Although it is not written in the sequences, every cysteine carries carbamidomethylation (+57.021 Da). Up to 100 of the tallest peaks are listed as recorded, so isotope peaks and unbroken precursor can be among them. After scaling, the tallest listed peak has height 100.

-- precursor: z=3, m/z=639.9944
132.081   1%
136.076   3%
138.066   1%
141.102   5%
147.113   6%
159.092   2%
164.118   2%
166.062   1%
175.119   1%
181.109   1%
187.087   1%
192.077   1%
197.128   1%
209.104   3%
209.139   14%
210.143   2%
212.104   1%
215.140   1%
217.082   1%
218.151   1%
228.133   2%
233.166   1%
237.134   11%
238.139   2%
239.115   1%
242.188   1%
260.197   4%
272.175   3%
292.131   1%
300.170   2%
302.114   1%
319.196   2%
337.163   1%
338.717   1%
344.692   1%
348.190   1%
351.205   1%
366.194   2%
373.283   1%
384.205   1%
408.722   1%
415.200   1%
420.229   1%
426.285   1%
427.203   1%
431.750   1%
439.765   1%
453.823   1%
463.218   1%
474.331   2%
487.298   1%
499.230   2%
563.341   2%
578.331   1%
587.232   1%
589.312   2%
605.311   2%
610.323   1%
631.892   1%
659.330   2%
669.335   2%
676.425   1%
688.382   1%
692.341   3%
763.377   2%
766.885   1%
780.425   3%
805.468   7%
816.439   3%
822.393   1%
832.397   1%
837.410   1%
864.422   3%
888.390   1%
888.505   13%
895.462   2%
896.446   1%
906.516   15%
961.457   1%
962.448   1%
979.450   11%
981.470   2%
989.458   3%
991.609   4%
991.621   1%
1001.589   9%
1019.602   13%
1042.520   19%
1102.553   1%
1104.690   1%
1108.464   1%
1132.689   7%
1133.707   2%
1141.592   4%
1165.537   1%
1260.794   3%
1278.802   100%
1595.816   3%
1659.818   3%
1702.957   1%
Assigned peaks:
- y1+, 147.113
- b8+, 816.439
- y9+, 989.458
- y6+, 659.330
- b6+, 589.312
- y8+, 888.390
- b8++, 408.722
- b7+, 688.382
- b7++, 344.692
- b2+, 239.115
- y3+, 348.190
- y10+, 1102.553
- y4+, 463.218
Peptide matches:
  THPGPVVQITDNPVDSNK - 0.90
Modifications: none
Formula: C82H132N24O29
Calculated mass: 1916.9592 Da
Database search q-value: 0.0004
Protein: Uncharacterized protein (NEMVEDRAFT_v1g219968, A7SZG7)
Protein's organism: Nematostella vectensis
Observed mass: 1916.961 Da
Order taken from the database: T1-H2, P3-V6, D11-N12, P13-V14, S16-N17

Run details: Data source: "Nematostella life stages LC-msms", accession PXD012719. The sample derives from Nematostella vectensis. Proteolysis was carried out with trypsin. Which instrument? Q Exactive. Charge deconvolution was applied to those fragments whose charge was readable.